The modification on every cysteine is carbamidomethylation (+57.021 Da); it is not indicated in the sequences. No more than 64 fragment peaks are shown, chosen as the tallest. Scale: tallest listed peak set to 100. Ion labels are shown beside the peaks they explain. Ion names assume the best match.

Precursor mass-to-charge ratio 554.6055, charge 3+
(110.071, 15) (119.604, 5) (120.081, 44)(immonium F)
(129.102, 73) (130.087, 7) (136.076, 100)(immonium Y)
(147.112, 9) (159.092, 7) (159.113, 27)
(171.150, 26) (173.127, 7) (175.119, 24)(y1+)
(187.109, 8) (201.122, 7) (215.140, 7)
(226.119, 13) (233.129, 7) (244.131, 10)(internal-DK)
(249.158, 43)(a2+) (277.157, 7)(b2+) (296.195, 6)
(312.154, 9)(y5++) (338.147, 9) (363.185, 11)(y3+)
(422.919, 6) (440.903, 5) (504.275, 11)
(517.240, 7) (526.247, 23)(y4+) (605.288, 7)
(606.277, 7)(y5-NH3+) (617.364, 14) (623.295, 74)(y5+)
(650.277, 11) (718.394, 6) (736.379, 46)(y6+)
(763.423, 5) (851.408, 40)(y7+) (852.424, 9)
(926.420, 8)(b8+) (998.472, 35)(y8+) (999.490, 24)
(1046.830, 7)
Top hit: LYGSDKFDLPYGMR (confidence 0.99)
Mods: none | Monoisotopic mass: 1660.7919 Da | Precursor mass error: +1.6 ppm | Explained intensity: 58% | Bond coverage: 8 of 13 | Source protein: Type 2 lactosamine alpha-2,3-sialyltransferase (ST3GAL6, Q9Y274) | Position in protein: 75-88 | Taxon: Homo sapiens | Observed mass: 1660.795 Da

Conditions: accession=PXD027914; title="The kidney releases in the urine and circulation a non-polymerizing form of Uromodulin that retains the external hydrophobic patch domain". The sample is from Homo sapiens. Recorded for this sample: material: urine; method: Orbitrap Exploris 480, FAIMS 3 compensation voltages, 180 min gradient. The peptides come from proteins digested with trypsin. Fragmentation = HCD.